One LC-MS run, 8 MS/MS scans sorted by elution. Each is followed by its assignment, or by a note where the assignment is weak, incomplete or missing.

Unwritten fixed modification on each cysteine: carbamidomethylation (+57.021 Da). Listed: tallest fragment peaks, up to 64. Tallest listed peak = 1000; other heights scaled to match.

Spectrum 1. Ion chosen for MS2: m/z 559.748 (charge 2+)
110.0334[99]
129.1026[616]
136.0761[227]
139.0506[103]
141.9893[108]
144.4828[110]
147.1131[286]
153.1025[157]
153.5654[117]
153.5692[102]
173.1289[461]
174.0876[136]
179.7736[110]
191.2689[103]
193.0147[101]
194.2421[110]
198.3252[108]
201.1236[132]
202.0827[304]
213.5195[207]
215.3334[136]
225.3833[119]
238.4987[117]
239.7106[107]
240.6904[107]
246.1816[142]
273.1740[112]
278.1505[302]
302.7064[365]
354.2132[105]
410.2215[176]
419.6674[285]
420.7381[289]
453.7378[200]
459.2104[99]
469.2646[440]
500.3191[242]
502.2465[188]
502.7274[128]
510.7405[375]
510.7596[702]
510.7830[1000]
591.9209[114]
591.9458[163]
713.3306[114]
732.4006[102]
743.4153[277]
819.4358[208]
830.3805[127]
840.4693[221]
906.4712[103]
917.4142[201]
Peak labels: y1 (147.11), y4 (500.32), y6 (830.38), y7 (917.41), y7++ (459.21), y8++ (502.73), b2 (202.08), y1-H2O (129.10), y6-H3PO4 (732.40), y7-H3PO4 (819.44), y7-H3PO4++ (410.22), y8-H3PO4 (906.47), y8-H3PO4++ (453.74), a2 (174.09), parent-H3PO4++ (510.76), internal-PQK (354.21), imm Y (136.08)
Best candidate: NSSYS[Phospho]PQKK
Match probability: 0.98
Calculated mass: 1117.4805 Da
Backbone bonds with an ion: 5 of 8

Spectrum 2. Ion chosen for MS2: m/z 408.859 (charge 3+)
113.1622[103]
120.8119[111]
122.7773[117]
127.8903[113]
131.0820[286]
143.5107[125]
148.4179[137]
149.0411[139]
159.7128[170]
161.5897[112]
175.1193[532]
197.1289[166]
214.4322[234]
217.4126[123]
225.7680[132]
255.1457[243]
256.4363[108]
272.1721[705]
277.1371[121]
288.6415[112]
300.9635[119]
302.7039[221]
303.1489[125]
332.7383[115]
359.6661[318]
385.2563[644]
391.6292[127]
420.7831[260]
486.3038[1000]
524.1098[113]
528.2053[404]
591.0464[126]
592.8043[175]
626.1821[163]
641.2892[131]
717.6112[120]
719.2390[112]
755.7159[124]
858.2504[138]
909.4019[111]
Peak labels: y1 (175.12), y2 (272.17), y3 (385.26), y4 (486.30), b6 (626.18), y2-NH3 (255.15), b6-H3PO4 (528.21), b7-H3PO4 (641.29)
Best candidate: S[Phospho]ASADNLTLPR
Match probability: 0.60
Other possibilities: SAS[Phospho]ADNLTLPR - 0.40
Localization is not certain.

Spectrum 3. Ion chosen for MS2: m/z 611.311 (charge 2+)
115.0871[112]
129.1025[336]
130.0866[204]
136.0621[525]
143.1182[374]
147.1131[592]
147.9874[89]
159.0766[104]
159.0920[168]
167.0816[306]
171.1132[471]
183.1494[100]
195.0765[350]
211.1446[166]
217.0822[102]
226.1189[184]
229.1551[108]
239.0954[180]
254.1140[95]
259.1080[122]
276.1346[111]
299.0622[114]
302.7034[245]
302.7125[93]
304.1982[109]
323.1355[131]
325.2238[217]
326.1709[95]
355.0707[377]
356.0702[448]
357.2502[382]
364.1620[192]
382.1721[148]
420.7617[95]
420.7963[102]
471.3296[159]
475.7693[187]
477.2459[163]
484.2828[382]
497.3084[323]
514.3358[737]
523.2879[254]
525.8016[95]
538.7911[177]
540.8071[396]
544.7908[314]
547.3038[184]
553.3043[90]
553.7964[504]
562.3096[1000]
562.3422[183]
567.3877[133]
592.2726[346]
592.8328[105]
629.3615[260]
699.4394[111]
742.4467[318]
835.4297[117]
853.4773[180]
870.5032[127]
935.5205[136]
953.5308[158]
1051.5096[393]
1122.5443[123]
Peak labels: y1 (147.11), y3 (357.25), y5 (567.39), y7 (835.43), y9 (1051.51), y10 (1122.54), b2 (171.11), y1-H2O (129.10), y1-NH3 (130.09), y9-H3PO4 (953.53), a2 (143.12)
Best candidate: VASETS[Phospho]PLPLK
Match probability: 0.50
Other possibilities: VASET[Phospho]SPLPLK - 0.45
Localization is not certain.

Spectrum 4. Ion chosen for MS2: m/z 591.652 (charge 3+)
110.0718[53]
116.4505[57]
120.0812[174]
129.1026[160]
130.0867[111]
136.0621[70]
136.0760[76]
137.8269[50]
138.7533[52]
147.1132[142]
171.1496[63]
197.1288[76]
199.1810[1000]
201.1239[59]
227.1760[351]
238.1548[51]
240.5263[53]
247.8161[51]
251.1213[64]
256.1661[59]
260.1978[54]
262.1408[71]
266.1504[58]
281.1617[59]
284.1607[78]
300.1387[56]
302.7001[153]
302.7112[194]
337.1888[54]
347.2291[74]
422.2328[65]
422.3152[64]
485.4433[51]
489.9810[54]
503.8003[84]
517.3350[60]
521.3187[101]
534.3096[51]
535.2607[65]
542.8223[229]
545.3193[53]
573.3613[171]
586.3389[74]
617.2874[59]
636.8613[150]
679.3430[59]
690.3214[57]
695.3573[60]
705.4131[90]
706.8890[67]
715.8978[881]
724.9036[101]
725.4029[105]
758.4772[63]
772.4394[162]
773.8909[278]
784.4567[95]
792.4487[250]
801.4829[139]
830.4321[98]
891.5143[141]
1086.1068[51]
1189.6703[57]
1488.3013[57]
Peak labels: y1 (147.11), y2 (260.20), y3 (347.23), y5 (517.34), y7 (705.41), y8 (792.45), y9 (891.51), y15++ (773.89), y16++ (830.43), b2 (227.18), y1-H2O (129.10), y1-NH3 (130.09), y12-H3PO4 (1189.67), y15-H3PO4++ (724.90), b8-H3PO4 (784.46), a2 (199.18), y15-H3PO4++ isotope (725.40)
Best candidate: ILSATTS[Phospho]KVSSTGLSLK
Match probability: 0.50
Other possibilities: ILSATT[Phospho]SKVSSTGLSLK - 0.25; ILSAT[Phospho]TSKVSSTGLSLK - 0.15; ILS[Phospho]ATTSKVSSTGLSLK - 0.10
Localization is not certain.

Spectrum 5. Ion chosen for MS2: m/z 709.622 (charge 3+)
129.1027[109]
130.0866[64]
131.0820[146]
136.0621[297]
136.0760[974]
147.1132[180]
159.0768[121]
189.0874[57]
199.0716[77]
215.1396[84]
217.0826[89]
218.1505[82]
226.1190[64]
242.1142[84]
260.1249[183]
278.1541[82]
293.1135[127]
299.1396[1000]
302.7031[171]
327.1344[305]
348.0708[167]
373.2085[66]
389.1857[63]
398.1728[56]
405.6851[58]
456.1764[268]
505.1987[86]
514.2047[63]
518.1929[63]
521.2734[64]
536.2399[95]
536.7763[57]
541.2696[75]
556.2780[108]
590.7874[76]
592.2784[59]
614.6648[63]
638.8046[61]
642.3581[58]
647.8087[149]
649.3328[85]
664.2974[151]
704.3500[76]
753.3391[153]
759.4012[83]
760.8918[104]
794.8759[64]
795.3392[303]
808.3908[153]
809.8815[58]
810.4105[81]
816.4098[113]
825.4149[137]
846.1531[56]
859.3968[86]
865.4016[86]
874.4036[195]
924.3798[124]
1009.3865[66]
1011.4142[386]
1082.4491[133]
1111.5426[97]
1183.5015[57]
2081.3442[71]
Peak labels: y1 (147.11), y2 (278.15), y4 (536.24), y5 (664.30), y6 (795.34), y6++ (398.17), y7 (924.38), y8 (1011.41), y9 (1082.45), y10 (1183.50), b2 (159.08), b3 (260.12), b4 (373.21), y1-H2O (129.10), y1-NH3 (130.09), y3-H2O (389.19), b3-H2O (242.11), a2 (131.08), internal-EMQE (518.19)
Best candidate: SATLSS[Phospho]TESTASEMQEEMK
Match probability: 0.40
Other possibilities: SATLS[Phospho]STESTASEMQEEMK - 0.30; SATLSST[Phospho]ESTASEMQEEMK - 0.20
Localization is not certain.

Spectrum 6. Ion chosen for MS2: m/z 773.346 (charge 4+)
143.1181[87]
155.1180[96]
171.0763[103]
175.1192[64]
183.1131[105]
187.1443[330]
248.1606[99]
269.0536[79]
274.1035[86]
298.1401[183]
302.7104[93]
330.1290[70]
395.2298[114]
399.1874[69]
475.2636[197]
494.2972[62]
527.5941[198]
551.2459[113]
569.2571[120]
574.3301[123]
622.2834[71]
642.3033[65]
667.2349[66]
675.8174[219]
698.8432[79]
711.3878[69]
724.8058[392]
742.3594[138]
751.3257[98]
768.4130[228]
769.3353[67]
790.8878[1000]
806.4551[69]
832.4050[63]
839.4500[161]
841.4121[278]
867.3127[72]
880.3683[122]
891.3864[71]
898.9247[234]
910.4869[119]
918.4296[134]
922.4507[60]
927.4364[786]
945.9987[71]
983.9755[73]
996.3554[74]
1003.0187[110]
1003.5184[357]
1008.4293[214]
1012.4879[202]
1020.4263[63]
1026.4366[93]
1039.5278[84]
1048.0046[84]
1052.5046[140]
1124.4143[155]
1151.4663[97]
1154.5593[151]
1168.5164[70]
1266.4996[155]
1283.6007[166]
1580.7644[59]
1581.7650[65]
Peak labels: y1 (175.12), y4 (475.26), y5 (574.33), y6 (711.39), y7 (768.41), y8 (839.45), y9 (910.49), y10 (1039.53), y11 (1154.56), y12 (1283.60), y12++ (642.30), y13++ (698.84), y14++ (742.36), y15 (1580.76), y15++ (790.89), y15+++ (527.59), y16++ (841.41), y17++ (898.92), y18++ (927.44), y19++ (983.98), y20++ (1012.49), y21++ (1048.00), b2 (269.05), b6 (667.23), b8 (867.31), b9 (996.36), b11 (1124.41), y16-H2O++ (832.41), y18-H2O++ (918.43), b2-H3PO4 (171.08), b6-H3PO4 (569.26), b8-H3PO4 (769.34), b11-H3PO4 (1026.44), internal-GDT (274.10), internal-EAE (330.13), internal-PTAE (399.19), y15 isotope (1581.77)
Best candidate: ST[Phospho]PTAEAEEAGIGDTPSLEDEAAGHVTQAR
Match probability: 0.75
Other possibilities: S[Phospho]TPTAEAEEAGIGDTPSLEDEAAGHVTQAR - 0.15
Localization is not certain.

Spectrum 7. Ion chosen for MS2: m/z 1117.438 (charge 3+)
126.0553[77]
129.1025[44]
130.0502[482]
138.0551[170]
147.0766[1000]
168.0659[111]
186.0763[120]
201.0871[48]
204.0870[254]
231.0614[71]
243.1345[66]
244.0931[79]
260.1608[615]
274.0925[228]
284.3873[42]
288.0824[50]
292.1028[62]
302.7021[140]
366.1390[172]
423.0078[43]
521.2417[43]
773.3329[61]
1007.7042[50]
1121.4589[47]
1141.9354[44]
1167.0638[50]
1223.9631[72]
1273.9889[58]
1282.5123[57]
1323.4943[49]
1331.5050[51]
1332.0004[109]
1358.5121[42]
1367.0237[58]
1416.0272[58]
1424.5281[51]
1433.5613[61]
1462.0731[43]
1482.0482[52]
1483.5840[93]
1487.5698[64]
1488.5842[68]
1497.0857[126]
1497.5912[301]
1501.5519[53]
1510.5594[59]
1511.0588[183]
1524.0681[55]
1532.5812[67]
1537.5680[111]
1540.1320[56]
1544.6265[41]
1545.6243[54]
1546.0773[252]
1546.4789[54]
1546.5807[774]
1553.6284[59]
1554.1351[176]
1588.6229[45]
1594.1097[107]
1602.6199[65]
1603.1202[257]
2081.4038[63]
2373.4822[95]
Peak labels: y1 (147.08), y2 (260.16), b2 (231.06), b3 (288.08), b22++ (1273.99), b23++ (1331.51), b24++ (1367.02), b25++ (1424.53), b26++ (1482.05), b27++ (1510.56), b28++ (1546.08), b29++ (1602.62), y1-NH3 (130.05), y2-NH3 (243.13), y14-H3PO4 (1483.58), b23-H3PO4++ (1282.51), b24-NH3++ (1358.51), b25-NH3++ (1416.03), b27-H2O++ (1501.55), b28-H3PO4++ (1497.09), b28-NH3++ (1537.57), b29-H3PO4++ (1553.63), b29-NH3++ (1594.11), internal-QD (244.09), b23++ isotope (1332.00), b28-H3PO4++ isotope (1497.59), b27++ isotope (1511.06), b28++ isotope (1546.58), b29-H3PO4++ isotope (1554.14)
Best candidate: DDGDEEGLLTHSEEELEHS[Phospho]QDTDADDGALQ
Match probability: 0.35
Other possibilities: DDGDEEGLLTHS[Phospho]EEELEHSQDTDADDGALQ - 0.30; DDGDEEGLLT[Phospho]HSEEELEHSQDTDADDGALQ - 0.15; DDGDEEGLLTHSEEELEHSQDT[Phospho]DADDGALQ - 0.05
Localization is not certain.

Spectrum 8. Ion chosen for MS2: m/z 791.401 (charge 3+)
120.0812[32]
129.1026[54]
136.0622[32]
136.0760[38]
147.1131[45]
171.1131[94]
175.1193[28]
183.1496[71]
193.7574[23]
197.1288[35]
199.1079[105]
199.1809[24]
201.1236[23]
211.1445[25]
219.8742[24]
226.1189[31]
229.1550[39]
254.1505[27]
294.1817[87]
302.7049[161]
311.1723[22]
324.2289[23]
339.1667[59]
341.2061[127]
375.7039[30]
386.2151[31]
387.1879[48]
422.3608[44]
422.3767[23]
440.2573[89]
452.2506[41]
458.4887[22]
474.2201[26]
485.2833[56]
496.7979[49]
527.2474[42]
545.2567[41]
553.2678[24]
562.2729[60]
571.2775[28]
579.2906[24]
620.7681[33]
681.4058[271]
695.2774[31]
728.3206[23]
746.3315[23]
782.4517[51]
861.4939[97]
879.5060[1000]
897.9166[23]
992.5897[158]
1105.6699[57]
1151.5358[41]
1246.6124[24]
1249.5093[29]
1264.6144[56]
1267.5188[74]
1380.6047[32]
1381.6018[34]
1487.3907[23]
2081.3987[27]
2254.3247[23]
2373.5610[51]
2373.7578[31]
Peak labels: y1 (175.12), y4 (386.22), y5 (485.28), y7 (681.41), y7++ (341.21), y8 (782.45), y9 (879.51), y9++ (440.26), y10 (992.59), y10++ (496.80), y11 (1105.67), b4 (387.19), b5 (474.22), b6 (545.26), b9 (746.33), b14 (1267.52), b15 (1380.60), y9-H2O (861.49), b3-H2O (254.15), b6-H2O (527.25), b9-H2O (728.32), b14-H2O (1249.51), internal-PT-CO (171.11), internal-PI-CO (183.15), internal-PV (197.13), internal-PT (199.11), internal-SL (201.12), internal-PI (211.14), internal-VGGP (311.17), internal-PIL (324.23), b15 isotope (1381.60)
Best candidate: ASLDSAGGSGSS[Phospho]PILLPTPVVGGPR
Match probability: 0.80
Other possibilities: ASLDSAGGSGS[Phospho]SPILLPTPVVGGPR - 0.20
Localization is not certain.

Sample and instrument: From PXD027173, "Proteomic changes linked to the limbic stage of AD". The sample derives from Homo sapiens. Recorded for this sample: material: brain tissue, hippocampal formation; clinical group: Alzheimer's disease (Braak stage III-IV); extract: Fe(III)-IMAC phosphopeptide enrichment. The proteins had been digested by trypsin. Spectra were acquired by HCD fragmentation; the instrument was Q Exactive HF.